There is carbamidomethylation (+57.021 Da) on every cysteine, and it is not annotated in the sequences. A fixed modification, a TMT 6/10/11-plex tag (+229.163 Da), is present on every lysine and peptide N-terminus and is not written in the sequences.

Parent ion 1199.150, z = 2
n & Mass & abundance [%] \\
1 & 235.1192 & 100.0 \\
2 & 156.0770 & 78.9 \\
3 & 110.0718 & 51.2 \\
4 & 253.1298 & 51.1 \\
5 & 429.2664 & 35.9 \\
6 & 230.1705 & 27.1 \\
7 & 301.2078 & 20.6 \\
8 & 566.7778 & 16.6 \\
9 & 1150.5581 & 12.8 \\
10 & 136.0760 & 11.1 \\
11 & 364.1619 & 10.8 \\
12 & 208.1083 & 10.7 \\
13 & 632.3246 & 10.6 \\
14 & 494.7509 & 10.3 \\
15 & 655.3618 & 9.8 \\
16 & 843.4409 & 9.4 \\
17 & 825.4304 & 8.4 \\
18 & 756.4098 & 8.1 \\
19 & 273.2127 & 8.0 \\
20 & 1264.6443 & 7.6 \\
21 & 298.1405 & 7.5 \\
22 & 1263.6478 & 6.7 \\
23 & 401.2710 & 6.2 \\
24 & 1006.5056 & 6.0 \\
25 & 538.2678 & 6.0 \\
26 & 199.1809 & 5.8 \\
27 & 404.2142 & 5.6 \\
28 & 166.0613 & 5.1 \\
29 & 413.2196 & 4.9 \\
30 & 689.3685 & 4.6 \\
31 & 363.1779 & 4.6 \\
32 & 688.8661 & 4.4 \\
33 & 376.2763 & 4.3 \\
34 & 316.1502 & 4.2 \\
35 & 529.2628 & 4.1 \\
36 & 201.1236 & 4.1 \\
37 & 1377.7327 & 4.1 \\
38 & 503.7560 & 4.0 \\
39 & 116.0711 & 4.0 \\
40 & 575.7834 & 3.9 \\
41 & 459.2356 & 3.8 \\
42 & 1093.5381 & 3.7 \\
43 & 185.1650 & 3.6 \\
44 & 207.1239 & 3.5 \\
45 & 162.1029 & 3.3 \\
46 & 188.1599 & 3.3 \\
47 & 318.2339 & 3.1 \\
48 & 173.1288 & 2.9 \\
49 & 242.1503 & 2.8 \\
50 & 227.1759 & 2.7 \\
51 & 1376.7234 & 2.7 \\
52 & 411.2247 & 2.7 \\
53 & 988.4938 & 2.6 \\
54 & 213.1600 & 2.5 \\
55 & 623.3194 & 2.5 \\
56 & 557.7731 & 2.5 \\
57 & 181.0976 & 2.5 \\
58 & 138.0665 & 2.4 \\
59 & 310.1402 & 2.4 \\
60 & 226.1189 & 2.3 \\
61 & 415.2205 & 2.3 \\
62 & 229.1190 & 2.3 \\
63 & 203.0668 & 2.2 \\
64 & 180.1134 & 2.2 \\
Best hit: AQPETSYSGLLIDSLVLQPH, probability 0.99
Molecular formula: C105[13C]4H174N25[15N]O34; Monoisotopic mass: 2396.2790 Da; Matched intensity: 80%; Bonds covered: 12 of 19; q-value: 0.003; Protein's organism: Mus musculus; Measured neutral mass: 2396.285 Da
Ions assigned:
imm(H)	110.0718
imm(Y)	136.0760
y1-H2O	138.0665
y1	156.0770
internal-SL-CO	173.1288
internal-LV-CO	185.1650
internal-LL-CO	199.1809
internal-SL	201.1236
internal-DS	203.0668
internal-LV	213.1600
internal-QP	226.1189
internal-LL	227.1759
internal-ID	229.1190
whole tag	230.1705
y2-H2O	235.1192
internal-LQ	242.1503
y2	253.1298
a1	273.2127
internal-IDS-H2O	298.1405
b1	301.2078
internal-IDS	316.1502
y3-H2O	363.1779
y3-NH3	364.1619
a2	401.2710
internal-DSLV	415.2205
b2	429.2664
b4	655.3618
b5	756.4098
b6-H2O	825.4304
b6	843.4409
b7-H2O	988.4938
b7	1006.5056
b8	1093.5381
b9	1150.5581
b10	1263.6478
b10 iso1	1264.6443
b11	1376.7234
b11 iso1	1377.7327

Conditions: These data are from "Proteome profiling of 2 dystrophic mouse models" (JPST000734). The sample comes from Mus musculus. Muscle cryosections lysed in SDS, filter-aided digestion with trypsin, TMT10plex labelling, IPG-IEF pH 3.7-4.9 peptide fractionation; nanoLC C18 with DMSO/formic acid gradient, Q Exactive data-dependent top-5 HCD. Conditions of this sample: strain: C57BL/6 background; material: tibialis anterior muscle; health: mixed: healthy and Duchenne muscular dystrophy models; time: 16 weeks of age; multiplexed genotypes: wild type, mdx, mdx52 (3 mice each); fraction: IEF fraction 34. Protein cleavage by trypsin. Fragment spectra were generated by HCD and measured on Q Exactive.